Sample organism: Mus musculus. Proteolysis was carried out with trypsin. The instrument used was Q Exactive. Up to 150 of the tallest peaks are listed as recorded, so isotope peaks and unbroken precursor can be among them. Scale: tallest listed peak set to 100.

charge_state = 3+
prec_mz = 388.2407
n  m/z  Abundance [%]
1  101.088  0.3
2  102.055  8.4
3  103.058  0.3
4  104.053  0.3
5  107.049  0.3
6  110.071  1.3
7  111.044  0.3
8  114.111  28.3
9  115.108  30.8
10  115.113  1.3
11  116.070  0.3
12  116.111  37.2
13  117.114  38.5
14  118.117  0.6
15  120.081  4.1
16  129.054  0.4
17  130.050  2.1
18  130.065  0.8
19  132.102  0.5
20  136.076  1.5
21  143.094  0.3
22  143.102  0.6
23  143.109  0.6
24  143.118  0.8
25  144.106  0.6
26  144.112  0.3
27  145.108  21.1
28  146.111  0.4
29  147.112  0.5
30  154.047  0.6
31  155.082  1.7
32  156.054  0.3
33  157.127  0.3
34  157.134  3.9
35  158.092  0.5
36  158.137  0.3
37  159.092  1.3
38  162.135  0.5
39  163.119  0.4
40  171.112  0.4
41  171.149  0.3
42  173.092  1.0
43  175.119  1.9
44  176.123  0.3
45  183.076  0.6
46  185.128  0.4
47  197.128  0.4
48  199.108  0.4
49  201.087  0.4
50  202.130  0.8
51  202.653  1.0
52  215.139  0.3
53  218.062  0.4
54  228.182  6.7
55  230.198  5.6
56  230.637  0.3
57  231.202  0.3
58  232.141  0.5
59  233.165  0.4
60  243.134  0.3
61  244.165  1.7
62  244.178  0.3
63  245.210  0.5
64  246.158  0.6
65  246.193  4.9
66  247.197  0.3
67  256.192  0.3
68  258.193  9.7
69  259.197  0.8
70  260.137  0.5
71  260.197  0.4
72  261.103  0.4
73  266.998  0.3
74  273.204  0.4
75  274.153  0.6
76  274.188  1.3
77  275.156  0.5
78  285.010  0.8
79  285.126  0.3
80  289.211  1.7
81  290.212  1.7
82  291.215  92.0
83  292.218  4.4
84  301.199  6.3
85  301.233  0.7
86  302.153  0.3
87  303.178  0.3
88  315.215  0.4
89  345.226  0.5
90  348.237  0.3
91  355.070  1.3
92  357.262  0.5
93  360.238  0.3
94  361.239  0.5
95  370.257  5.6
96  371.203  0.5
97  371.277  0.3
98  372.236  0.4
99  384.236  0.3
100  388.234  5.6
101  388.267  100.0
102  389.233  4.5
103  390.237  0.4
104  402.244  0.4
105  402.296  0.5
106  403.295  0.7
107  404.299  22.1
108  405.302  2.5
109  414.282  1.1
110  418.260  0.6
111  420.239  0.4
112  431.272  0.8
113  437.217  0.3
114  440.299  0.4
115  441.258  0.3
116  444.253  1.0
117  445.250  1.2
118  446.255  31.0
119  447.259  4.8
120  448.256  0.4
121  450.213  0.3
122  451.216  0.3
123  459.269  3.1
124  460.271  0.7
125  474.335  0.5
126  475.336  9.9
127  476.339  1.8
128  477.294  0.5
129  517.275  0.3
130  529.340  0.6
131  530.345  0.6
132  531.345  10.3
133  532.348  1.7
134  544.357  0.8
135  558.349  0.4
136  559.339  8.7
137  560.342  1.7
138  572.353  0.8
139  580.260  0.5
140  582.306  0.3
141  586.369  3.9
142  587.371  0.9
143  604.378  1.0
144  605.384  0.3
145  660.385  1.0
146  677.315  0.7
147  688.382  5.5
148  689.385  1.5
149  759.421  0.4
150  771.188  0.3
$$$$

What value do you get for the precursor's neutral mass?
Take the m/z, subtract 1.00728, multiply what remains by 3, and you get 1161.700 Da.

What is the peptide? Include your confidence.
[iTRAQ4plex]-LMGLEALK[iTRAQ4plex] 99%

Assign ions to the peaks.
immonium E 102.055, immonium E 13C 103.058, immonium M 104.053, tag reporter 114.111, tag reporter 115.108, tag reporter 115.113, tag reporter 116.111, tag reporter 117.114, tag reporter 13C 118.117, GL-CO internal 143.118, tag ion 145.108, tag ion 13C 146.111, AL-CO internal 157.134, AL-CO internal 13C 158.137, GL internal 171.112, EA-CO internal 173.092, EA-H2O internal 183.076, AL internal 185.128, EA internal 201.087, y2^2+ 202.653, LE-CO internal 215.139, a1 230.198, a1 13C 231.202, LE internal 243.134, b1 258.193, b1 13C 259.197, y1-H2O 273.204, y1-NH3 274.188, y1 291.215, y1 13C 292.218, MGL internal 302.153, a2 361.239, y2 404.299, y2 13C 405.302, a3 418.260, b3 446.255, b3 13C 447.259, y3 475.336, y3 13C 476.339, a4 531.345, a4 13C 532.348, b4 559.339, b4 13C 560.342, y4-H2O 586.369, y4-H2O 13C 587.371, y4 604.378, y4 13C 605.384, a5 660.385, b5 688.382, b5 13C 689.385, b6 759.421

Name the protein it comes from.
T-complex protein 1 subunit epsilon (Cct5, P80316), residues 28 to 35.

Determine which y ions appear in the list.
y1, y2, y3 and y4.